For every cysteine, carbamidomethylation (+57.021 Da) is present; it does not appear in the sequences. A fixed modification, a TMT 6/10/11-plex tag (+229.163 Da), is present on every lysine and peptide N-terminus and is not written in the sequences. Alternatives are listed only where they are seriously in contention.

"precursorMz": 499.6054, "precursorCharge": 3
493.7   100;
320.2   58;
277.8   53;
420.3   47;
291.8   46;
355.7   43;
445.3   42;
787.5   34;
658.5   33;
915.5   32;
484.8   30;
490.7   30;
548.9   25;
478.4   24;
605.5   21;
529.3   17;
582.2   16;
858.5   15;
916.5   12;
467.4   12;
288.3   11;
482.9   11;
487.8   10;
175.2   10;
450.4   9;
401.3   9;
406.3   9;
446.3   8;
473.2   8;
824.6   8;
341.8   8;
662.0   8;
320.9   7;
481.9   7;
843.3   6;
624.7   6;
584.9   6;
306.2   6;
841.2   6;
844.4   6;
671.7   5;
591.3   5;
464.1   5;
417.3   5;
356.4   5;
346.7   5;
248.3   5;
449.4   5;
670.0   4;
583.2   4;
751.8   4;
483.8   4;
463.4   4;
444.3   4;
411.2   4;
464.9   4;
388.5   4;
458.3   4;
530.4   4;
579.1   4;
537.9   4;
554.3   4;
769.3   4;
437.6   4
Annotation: y(1) (175.2); y(2) (288.3); b(4)++ (291.8); b(5)++ (320.2); b(6)++ (355.7); y(3) (401.3); a(3) (417.3); b(7)++ (420.3); b(3) (445.3); b(3) iso1 (446.3); y(8)++ (458.3); b(8)++ (484.8); prec-H2O+++ (493.7); y(4) (529.3); y(4) iso1 (530.4); b(9)++ (548.9); a(4) (554.3); b(4) (582.2); b(4) iso1 (583.2); b(10)++ (605.5); y(5) (658.5); b(11)++ (662.0); y(6) (787.5); y(7) (858.5); y(8) (915.5); y(8) iso1 (916.5)
Top hit: TGGHGAEEQILR - almost certain, 99%
Modified residues: only the fixed ones
Theoretical neutral mass: 1495.7946 Da
Error: -0.1 ppm
Matched intensity: 67%
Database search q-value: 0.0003
Protein match: Structural maintenance of chromosomes protein (PAPYR_5151, A0ABQ8UIM5)
Location: 418-429
Species: Paratrimastix pyriformis
Precursor neutral mass: 1495.794 Da

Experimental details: The sample originates from Paratrimastix pyriformis. Sample details: material: cells; tmt channels: differential centrifugation subcellular fractions (LOPIT). The protease here was trypsin. Mass spectrometer Orbitrap Fusion, fragmentation CID. Fragment m/z values are accurate only to about 0.5.